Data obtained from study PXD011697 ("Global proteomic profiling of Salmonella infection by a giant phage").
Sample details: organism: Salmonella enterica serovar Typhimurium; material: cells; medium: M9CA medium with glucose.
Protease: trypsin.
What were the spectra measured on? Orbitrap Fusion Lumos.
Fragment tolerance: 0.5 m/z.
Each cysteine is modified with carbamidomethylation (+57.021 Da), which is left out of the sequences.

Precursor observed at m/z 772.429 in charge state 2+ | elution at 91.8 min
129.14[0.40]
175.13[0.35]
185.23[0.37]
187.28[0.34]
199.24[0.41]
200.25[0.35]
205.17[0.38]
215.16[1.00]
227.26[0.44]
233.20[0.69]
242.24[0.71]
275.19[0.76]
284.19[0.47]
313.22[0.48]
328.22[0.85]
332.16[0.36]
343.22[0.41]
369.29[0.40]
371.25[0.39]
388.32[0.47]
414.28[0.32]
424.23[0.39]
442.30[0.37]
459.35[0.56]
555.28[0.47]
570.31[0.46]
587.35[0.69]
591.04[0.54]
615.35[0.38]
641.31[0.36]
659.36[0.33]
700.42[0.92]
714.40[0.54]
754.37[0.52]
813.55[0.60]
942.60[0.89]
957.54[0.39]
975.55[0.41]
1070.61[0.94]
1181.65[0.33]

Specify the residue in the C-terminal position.
Lysine, i.e. K.

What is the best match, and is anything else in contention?
MTLQQEIIQALGAK
Assignment confidence: 99%

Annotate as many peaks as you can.
275.19 [y3+]; 388.32 [y4+]; 459.35 [y5+]; 587.35 [y6+]; 700.42 [y7+]; 813.55 [y8+]; 942.60 [y9+]; 1070.61 [y10+]; 233.20 [b2+]; 957.54 [b8+]; 129.14 [y1-H2O+]; 215.16 [b2-H2O+]; 328.22 [b3-H2O+]; 205.17 [a2+]